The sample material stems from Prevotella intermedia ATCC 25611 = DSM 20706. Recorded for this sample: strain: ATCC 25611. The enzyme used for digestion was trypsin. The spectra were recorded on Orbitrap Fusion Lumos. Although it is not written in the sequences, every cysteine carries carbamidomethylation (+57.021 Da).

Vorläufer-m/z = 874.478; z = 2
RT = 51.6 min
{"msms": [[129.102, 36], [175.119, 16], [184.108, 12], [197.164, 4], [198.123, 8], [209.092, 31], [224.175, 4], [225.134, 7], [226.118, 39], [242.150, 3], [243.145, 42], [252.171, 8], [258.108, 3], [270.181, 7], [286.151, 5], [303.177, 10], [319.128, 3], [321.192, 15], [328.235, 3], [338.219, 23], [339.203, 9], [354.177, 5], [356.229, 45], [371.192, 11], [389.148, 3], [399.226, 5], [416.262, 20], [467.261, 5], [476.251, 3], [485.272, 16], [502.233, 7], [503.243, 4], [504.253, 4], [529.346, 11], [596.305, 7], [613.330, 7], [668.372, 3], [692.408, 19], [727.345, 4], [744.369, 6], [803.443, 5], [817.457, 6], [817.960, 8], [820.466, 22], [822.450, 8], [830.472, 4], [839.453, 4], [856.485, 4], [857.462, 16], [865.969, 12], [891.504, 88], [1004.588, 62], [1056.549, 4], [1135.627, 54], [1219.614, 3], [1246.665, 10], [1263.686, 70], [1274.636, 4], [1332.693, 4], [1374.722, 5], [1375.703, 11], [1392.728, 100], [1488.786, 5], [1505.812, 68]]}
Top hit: NKLEQMIAQYILQR (0.99)
Mods: none
Chemical formula: C77H130N22O22S
Theoretical neutral mass: 1746.9451 Da
Share of listed intensity explained: 83%
Bonds covered: 13 of 13
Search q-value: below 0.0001
Protein: Probable GTP-binding protein EngB (engB, A0A2D3LMQ0)
Explained peaks: 175.119 is y1, 225.134 is b2-H2O, 226.118 is b2-NH3, 242.150 is int(LQ), 243.145 is b2, 258.108 is int(EQ), 286.151 is y2-NH3, 303.177 is y2, 328.235 is a3, 338.219 is b3-H2O, 339.203 is b3-NH3, 356.229 is b3, 371.192 is int(LEQ), 389.148 is int(EQM), 416.262 is y3, 467.261 is b4-H2O, 476.251 is int(IAQY), 485.272 is b4, 502.233 is int(LEQM), 529.346 is y4, 596.305 is b5-NH3, 613.330 is b5, 692.408 is y5, 727.345 is b6-NH3, 744.369 is b6, 803.443 is y6-NH3, 817.457 is y13(2+), 817.960 is y13(2+) 13C, 820.466 is y6, 857.462 is b7, 865.969 is parent-NH3(2+), 891.504 is y7, 1004.588 is y8, 1056.549 is b9, 1135.627 is y9, 1219.614 is b10, 1246.665 is y10-NH3, 1263.686 is y10, 1332.693 is b11, 1374.722 is y11-H2O, 1375.703 is y11-NH3, 1392.728 is y11, 1488.786 is y12-NH3, 1505.812 is y12